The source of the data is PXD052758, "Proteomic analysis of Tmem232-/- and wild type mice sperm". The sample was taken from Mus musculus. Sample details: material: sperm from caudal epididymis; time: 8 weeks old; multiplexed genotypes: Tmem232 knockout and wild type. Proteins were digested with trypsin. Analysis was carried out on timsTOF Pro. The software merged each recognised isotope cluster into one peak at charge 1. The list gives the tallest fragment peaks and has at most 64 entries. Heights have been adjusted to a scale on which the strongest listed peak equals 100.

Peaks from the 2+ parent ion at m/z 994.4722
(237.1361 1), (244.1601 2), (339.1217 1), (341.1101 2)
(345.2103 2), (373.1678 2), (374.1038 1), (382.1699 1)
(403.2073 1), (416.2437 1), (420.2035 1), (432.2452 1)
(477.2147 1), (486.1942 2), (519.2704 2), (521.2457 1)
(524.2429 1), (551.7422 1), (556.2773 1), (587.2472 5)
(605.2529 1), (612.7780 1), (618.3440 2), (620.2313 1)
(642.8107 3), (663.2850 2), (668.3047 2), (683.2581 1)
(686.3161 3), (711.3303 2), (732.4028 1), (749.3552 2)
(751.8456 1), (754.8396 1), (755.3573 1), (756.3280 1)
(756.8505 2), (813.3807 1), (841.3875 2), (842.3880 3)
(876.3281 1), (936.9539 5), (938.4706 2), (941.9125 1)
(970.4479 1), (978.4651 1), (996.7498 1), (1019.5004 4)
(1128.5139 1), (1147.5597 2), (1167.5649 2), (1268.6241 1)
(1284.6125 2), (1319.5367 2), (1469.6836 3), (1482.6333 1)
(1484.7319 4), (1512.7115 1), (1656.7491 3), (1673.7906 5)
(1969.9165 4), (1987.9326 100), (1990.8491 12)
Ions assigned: 345.2103 [y3 +TPK], 432.2452 [y4 +S], 519.2704 [y5 +S], 618.3440 [y6 +V], 1019.5004 [y10], 1147.5597 [y11 +Q], 1284.6125 [y12 +H], 642.8107 [y12²⁺], 1484.7319 [y14 +TV], 936.9539 [y18²⁺], 373.1678 [b4], 605.2529 [b6 +MT], 841.3875 [b8 +VH], 1469.6836 [b14], 486.1942 [b5-H2O], 587.2472 [b6-H2O], 686.3161 [b7-H2O], 1987.9326 [prec]
Proposed peptide: DSIGMTVHQGTENVSSTPK
Probability correct: 0.99
Mods: none; Chemical formula: C81H134N24O32S; Monoisotopic mass: 1986.9317 Da; Precursor error: -0.9 ppm; Matched intensity: 64%; Bonds covered: 11 of 18; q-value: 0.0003; Species: Mus musculus; Precursor neutral mass: 1986.930 Da; Order taken from the database: S2-G4, G10-N13, T17-K19